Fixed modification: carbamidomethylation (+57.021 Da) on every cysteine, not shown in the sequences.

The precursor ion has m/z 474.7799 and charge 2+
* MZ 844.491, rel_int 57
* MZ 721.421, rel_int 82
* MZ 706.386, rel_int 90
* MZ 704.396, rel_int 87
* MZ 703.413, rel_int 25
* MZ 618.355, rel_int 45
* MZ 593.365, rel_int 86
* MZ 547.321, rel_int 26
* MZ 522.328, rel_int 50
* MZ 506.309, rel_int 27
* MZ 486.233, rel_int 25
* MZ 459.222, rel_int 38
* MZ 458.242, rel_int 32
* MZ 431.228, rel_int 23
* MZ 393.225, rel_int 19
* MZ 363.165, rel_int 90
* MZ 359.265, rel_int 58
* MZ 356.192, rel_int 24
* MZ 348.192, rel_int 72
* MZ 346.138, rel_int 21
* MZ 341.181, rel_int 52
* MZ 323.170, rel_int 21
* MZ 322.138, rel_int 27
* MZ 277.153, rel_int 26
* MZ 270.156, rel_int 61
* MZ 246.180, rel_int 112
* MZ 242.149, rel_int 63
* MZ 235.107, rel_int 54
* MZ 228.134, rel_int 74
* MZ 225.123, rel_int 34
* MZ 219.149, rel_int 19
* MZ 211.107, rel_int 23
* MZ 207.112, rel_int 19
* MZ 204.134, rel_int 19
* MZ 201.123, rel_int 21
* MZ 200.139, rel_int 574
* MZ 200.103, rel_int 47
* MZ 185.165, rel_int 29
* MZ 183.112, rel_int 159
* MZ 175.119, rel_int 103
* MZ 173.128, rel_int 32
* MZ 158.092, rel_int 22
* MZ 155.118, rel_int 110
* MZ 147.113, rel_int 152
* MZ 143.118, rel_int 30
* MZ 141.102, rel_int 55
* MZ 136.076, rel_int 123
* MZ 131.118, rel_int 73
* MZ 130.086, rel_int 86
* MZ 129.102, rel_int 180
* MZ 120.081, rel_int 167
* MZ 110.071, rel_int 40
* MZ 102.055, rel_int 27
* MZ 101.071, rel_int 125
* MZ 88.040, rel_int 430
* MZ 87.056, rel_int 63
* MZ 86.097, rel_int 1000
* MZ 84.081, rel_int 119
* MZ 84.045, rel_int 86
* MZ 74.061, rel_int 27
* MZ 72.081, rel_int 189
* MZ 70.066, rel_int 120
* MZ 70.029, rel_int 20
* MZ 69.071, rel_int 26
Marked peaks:
- L/I immonium, 86.097
- a2, 200.139
- V immonium, 72.081
- y1-H2O, 129.102
- y1, 147.113
- Q immonium, 101.071
- Y immonium, 136.076
- K-NH3 immonium, 84.081
- y2, 246.180
- int(QAY), 363.165
- y6-NH3, 704.396
- y5, 593.365
- Q-NH3 immonium, 84.045
- y1-NH3, 130.086
- y6, 721.421
- b2, 228.134
- int(AYL), 348.192
- int(LQ), 242.149
- a1, 87.056
- y3, 359.265
- int(AY), 235.107
- y4, 522.328
- int(QA), 200.103
- int(YL), 277.153
- b3, 356.192
- b2-NH3, 211.107
- int(AY-CO), 207.112
Assignment: NLQAYLVK
Certainty: 99%
Precursor mass error: +1.3 ppm
Intensity explained: 63%
Neutral mass: 947.545 Da

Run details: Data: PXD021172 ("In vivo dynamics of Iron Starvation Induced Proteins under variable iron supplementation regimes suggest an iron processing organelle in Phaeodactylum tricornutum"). Organism of origin: Phaeodactylum tricornutum. Conditions of this sample: material: cells. The digest was prepared with trypsin. Mass spectrometer: Q Exactive Plus.